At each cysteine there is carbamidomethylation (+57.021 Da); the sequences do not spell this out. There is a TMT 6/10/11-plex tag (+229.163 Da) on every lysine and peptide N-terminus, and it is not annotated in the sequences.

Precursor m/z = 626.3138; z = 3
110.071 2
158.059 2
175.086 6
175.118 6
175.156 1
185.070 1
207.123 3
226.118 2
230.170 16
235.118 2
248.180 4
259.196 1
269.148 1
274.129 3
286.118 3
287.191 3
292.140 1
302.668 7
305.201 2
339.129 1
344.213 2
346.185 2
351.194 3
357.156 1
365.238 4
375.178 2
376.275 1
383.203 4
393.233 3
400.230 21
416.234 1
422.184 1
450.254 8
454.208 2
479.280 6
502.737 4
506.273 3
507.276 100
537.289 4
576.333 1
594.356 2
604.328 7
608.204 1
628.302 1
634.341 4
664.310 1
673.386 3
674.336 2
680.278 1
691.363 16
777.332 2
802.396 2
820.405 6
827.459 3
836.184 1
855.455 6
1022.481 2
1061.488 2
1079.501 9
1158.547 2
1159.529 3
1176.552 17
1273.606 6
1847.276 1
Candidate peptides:
* YGGPPPGW[Oxidation]EGPHPQR [probable]
Mods: oxidation on W8 | Chemical formula: C83[13C]4H122N23[15N]O23 | Calculated monoisotopic mass: 1875.9219 Da | Error: -1.3 ppm | Matched intensity: 82% | Bond coverage: 13 of 14 | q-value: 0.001 | Source protein: RNA-binding protein 47 (Rbm47, Q91WT8) | Species: Mus musculus | Neutral mass: 1875.920 Da | Stretches of unproven order: P13-Q14
Ions assigned:
110.071 2 immonium H
158.059 2 unknown
175.086 6 unknown
175.118 6 y1
175.156 1 unknown
185.070 1 unknown
207.123 3 int. PH-CO
226.118 2 int. PQ
230.170 16 intact tag
235.118 2 int. PH
248.180 4 unknown
259.196 1 unknown
269.148 1 y4++
274.129 3 unknown
286.118 3 unknown
287.191 3 unknown
292.140 1 int. GPH
302.668 7 unknown
305.201 2 unknown
339.129 1 unknown
344.213 2 unknown
346.185 2 y6++
351.194 3 unknown
357.156 1 int. PGW[Oxidation]
365.238 4 a1
375.178 2 unknown
376.275 1 unknown
383.203 4 y3-NH3
393.233 3 b1
400.230 21 y3
416.234 1 unknown
422.184 1 unknown
450.254 8 b2
454.208 2 int. PPGW[Oxidation]
479.280 6 a3
502.737 4 y8-H2O++
506.273 3 unknown
507.276 100 b3
537.289 4 y4
576.333 1 a4
594.356 2 unknown
604.328 7 b4
608.204 1 unknown
628.302 1 y11-H2O++
634.341 4 y5
664.310 1 unknown
673.386 3 unknown
674.336 2 y6-NH3
680.278 1 unknown
691.363 16 y6
777.332 2 unknown
802.396 2 y7-H2O
820.405 6 y7
827.459 3 a7
836.184 1 unknown
855.455 6 b7
1022.481 2 y8
1061.488 2 y9-H2O
1079.501 9 y9
1158.547 2 y10-H2O
1159.529 3 y10-NH3
1176.552 17 y10
1273.606 6 y11
1847.276 1 unknown

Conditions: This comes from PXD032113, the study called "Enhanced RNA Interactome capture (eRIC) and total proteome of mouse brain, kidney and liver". The sample originates from Mus musculus. Experimental condition: strain: C57BL/6J; genotype: wild type. The enzyme used for digestion was trypsin. For these measurements the instrument was Orbitrap Fusion Lumos.